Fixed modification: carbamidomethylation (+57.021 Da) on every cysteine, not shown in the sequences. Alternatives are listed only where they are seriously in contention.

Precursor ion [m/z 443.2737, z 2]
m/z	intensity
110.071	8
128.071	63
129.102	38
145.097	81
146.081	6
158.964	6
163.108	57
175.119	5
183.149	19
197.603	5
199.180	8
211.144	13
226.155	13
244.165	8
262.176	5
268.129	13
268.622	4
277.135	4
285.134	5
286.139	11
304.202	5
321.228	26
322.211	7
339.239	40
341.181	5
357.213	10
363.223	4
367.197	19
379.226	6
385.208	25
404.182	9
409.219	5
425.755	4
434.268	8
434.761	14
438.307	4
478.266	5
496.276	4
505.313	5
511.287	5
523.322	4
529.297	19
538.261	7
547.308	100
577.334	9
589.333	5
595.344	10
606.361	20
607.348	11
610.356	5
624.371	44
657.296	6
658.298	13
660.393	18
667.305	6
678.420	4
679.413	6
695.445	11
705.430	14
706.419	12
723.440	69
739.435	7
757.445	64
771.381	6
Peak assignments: none made
Sequence: unknown
Precursor neutral mass: 884.533 Da

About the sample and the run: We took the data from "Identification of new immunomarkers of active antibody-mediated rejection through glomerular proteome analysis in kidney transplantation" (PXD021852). Sample species: Homo sapiens. Conditions of this sample: material: laser-microdissected glomeruli from FFPE kidney allograft biopsy. The proteins were cleaved with trypsin. Which instrument? Orbitrap Fusion Lumos.